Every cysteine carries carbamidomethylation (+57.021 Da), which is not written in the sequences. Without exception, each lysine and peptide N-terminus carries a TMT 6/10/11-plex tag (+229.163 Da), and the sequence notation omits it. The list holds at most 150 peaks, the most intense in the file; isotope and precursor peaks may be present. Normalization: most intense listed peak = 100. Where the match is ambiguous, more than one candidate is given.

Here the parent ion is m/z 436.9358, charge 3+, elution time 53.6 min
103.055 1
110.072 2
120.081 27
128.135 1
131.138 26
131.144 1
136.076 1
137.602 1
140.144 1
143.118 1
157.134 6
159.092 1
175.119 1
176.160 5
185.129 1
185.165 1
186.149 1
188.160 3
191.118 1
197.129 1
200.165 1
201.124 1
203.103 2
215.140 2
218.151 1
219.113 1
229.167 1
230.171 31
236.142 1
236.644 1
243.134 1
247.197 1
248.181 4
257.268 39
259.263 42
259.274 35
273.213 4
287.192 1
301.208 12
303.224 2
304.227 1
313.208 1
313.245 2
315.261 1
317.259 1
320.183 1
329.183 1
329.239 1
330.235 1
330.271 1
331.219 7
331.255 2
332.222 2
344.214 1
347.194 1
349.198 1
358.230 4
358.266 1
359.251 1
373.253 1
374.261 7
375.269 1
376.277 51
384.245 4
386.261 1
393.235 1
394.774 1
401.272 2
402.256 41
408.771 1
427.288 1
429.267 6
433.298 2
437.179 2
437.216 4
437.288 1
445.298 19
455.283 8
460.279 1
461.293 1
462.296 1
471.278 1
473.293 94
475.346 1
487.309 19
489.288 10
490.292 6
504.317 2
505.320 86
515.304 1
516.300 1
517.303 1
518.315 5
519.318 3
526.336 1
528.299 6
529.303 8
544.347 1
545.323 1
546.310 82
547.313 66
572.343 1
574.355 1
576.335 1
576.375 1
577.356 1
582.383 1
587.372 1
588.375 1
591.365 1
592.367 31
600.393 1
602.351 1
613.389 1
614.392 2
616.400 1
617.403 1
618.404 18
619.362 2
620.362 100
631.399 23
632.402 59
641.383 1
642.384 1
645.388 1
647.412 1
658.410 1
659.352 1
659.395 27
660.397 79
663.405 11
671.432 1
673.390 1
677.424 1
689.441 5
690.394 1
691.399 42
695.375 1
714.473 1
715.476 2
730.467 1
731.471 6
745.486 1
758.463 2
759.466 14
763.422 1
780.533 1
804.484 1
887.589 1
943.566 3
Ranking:
1. ATAFAIEK (99%)
Molecular formula: C55[13C]8H103N11[15N]2O16
Matched intensity: 51%
Cleavages seen: 7 of 7
Species: Bacillus subtilis
Precursor neutral mass: 1307.786 Da
Fragment annotation:
F immonium 120.081
tag reporter 128.135
tag reporter 131.138
tag reporter 131.144
AI-CO internal 157.134
AI internal 185.129
AF-CO internal 191.118
IE-CO internal 215.140
AF internal 219.113
intact tag 230.171
IE internal 243.134
a1 273.213
b1 301.208
y1-H2O 358.266
y1-NH3 359.251
a2 374.261
y1 376.277
b2-H2O 384.245
b2 402.256
a3 445.298
b3-H2O 455.283
b3 473.293
y2-H2O 487.309
y2 505.320
a4 592.367
y3-H2O 600.393
b4-H2O 602.351
y3 618.404
b4 620.362
a5 663.405
y4-H2O 671.432
b5-H2O 673.390
y4 689.441
b5 691.399
b6 804.484

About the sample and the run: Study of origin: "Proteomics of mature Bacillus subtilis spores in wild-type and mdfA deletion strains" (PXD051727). Sample source (organism): Bacillus subtilis PY79. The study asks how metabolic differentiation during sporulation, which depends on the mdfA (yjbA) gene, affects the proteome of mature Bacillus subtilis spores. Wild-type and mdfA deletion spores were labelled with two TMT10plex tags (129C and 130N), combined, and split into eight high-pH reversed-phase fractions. Sample conditions: strain: PY79; material: mature spores; extract: high pH reversed-phase peptide fraction; fraction: 5. Protease used: trypsin. Run on Orbitrap Fusion.